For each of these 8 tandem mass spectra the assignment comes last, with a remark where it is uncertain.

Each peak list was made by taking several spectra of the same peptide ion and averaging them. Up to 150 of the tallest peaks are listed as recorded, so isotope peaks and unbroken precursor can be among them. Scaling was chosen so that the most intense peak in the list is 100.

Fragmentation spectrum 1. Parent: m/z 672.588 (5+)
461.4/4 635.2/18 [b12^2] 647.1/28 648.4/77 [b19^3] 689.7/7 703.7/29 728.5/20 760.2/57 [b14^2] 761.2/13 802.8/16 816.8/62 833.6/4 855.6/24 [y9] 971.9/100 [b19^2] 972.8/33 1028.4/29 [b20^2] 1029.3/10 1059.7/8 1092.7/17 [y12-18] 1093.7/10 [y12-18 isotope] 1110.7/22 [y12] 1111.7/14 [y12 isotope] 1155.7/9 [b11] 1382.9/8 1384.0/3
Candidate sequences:
* LIDAAARPHLPLLHLPAAALPPPGTGAGGDPLLR, probable, 90%
PTMs: none

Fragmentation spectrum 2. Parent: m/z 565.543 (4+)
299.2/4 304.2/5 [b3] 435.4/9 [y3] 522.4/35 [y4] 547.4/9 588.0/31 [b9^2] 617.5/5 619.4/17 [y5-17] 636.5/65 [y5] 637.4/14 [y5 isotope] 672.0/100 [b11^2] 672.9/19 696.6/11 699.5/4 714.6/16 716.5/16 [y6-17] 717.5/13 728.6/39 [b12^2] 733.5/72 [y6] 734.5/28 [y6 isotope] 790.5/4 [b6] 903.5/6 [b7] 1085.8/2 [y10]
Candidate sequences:
* M(+15.99)VGHYWLRDPALAPNSFLR, probable, 95%
* MVGHYW(+15.99)LRDPALAPNSFLR, outside chance, 5%
PTMs: oxidation on M1

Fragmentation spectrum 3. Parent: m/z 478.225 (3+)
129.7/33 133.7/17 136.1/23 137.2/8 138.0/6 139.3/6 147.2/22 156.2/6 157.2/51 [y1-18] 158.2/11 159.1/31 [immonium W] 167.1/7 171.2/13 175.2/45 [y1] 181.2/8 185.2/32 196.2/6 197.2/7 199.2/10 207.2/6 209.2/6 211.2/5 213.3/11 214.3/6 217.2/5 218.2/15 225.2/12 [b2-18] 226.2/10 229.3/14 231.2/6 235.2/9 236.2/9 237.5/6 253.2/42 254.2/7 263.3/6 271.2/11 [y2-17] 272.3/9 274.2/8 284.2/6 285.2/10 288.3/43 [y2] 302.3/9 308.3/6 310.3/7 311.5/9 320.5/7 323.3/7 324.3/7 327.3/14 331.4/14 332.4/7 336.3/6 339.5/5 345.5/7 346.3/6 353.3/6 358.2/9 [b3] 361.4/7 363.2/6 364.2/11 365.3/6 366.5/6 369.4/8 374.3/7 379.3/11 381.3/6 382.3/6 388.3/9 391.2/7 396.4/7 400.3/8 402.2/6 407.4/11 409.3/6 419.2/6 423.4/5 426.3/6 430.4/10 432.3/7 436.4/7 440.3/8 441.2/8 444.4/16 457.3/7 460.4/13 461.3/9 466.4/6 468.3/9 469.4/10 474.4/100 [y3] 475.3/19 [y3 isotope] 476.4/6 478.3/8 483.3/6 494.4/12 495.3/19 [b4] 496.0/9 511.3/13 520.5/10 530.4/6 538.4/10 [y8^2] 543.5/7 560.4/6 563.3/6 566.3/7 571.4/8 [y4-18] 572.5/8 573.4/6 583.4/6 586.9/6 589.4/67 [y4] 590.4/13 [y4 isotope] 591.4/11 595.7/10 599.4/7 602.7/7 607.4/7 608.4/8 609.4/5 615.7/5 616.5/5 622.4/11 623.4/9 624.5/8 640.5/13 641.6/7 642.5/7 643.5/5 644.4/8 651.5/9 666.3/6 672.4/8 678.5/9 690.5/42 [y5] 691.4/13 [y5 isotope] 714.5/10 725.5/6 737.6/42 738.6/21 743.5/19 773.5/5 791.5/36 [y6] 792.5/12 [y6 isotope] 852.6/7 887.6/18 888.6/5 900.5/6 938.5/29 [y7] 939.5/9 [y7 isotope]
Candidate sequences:
* NQDHFTTDWIR, secure, 99%
PTMs: none

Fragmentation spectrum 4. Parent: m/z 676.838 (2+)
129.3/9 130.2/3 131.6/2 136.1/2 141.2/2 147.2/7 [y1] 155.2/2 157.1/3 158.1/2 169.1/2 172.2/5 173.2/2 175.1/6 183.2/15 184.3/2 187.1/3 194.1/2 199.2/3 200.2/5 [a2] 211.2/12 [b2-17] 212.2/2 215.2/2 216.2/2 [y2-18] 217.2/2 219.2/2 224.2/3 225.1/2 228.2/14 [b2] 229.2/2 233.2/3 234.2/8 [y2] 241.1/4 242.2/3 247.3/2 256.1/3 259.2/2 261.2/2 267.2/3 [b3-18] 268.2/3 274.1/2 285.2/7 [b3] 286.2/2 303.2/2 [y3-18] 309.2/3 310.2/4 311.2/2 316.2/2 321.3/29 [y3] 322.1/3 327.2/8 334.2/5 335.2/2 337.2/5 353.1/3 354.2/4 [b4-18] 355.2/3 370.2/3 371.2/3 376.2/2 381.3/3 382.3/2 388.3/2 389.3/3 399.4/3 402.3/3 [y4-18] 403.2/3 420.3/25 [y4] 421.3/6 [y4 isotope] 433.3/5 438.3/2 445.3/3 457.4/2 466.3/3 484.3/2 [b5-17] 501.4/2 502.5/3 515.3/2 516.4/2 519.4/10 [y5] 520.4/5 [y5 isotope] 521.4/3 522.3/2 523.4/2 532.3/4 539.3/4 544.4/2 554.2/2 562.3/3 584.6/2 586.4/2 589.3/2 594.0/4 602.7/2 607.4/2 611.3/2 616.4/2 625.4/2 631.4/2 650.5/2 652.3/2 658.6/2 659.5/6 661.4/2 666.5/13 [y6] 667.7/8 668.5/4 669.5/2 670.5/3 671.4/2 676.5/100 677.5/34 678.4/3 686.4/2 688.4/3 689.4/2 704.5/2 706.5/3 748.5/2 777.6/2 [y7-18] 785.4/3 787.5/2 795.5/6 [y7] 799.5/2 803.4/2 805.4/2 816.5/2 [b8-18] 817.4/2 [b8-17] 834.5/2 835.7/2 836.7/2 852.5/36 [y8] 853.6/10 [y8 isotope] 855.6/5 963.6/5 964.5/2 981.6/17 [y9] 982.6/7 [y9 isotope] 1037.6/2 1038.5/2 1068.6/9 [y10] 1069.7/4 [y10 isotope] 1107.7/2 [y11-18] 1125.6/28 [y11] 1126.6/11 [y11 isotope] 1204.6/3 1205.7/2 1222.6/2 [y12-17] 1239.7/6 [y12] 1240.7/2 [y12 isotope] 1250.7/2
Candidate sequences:
* LNGSEGEFVVSSK, secure, 99%
PTMs: none

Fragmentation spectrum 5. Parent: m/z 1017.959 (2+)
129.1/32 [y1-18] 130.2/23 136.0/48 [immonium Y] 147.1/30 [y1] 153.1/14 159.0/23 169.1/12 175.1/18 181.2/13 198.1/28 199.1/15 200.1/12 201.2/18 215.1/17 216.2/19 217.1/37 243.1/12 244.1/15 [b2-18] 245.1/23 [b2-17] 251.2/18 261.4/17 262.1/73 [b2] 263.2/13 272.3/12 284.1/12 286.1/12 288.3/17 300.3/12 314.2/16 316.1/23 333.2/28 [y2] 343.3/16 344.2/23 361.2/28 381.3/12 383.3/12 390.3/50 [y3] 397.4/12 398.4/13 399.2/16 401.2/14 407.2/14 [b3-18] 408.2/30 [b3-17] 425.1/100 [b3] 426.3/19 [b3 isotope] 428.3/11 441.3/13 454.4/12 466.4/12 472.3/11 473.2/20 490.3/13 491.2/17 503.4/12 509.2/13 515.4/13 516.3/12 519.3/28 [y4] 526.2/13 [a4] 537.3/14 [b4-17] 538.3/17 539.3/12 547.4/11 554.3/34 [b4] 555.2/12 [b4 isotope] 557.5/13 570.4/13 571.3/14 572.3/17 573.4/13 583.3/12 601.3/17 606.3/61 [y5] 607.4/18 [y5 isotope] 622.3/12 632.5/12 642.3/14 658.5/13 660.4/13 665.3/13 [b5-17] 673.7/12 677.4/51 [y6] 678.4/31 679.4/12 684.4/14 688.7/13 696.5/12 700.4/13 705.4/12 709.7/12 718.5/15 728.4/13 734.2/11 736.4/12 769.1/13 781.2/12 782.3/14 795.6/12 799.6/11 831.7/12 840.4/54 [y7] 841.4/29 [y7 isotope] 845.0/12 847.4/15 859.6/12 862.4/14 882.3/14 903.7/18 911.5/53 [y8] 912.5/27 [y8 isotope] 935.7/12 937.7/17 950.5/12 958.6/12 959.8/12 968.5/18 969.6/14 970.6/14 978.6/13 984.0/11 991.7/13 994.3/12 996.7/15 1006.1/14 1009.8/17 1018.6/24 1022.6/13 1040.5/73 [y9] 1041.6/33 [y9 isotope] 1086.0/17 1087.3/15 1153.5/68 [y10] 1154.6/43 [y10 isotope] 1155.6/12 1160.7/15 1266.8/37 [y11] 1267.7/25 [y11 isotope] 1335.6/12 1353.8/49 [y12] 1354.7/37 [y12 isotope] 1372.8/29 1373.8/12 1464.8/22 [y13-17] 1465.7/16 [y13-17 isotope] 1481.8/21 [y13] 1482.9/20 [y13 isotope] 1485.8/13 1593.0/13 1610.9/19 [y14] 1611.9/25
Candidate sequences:
* M(+15.99)NYEQSLIEAYASEGWK, secure, 99%
PTMs: oxidation on M1
Organism: Zea mays

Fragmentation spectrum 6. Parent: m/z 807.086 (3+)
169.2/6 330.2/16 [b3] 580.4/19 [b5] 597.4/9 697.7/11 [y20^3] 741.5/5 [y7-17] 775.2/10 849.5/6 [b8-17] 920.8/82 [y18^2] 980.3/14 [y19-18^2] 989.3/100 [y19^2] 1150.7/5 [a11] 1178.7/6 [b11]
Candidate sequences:
* NNTLHQGTPNTPVVTSGVVGDRR, uncertain, 60%

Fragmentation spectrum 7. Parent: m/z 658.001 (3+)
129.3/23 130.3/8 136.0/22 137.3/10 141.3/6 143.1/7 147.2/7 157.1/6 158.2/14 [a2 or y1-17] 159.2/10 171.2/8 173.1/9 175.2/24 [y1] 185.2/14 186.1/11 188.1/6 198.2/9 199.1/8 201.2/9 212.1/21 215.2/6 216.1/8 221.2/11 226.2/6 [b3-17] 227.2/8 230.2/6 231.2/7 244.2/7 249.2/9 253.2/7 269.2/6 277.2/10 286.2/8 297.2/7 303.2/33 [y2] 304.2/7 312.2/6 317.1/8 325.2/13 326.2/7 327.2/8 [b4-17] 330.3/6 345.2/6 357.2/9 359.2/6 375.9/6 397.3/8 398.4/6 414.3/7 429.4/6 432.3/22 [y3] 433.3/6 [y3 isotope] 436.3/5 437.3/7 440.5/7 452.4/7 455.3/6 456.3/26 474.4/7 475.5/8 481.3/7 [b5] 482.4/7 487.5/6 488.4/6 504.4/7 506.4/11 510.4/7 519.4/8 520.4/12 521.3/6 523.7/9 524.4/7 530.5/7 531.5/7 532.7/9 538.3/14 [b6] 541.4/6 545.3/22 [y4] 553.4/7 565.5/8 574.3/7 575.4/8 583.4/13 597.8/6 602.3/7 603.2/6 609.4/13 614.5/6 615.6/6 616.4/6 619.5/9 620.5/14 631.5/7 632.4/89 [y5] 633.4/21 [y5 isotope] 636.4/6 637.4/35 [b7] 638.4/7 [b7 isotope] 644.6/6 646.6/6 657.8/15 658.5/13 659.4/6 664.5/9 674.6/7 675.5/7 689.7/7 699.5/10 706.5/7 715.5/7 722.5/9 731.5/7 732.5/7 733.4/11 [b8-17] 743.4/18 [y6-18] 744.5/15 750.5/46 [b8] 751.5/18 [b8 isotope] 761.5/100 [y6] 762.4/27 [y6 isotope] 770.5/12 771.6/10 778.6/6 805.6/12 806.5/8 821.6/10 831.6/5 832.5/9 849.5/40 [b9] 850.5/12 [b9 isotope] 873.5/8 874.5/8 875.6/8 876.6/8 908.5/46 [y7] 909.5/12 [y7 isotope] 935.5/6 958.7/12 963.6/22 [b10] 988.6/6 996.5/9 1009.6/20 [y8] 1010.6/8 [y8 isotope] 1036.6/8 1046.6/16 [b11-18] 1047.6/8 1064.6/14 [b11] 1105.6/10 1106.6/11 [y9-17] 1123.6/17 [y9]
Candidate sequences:
* NAGTHGVLVNTFESLEQR, secure, 99%
PTMs: none

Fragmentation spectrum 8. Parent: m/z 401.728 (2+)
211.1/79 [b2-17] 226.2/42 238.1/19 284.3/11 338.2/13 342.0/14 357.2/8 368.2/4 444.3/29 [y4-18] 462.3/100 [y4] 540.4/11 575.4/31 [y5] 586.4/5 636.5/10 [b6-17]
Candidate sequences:
* LNLKPSM, probable, 90%
PTMs: none
Organism: Zea mays

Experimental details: In terms of species, the sample is from Zea mays. The experiment used HCD for fragmentation. Low-resolution MS/MS; allow 0.5 m/z on fragment masses.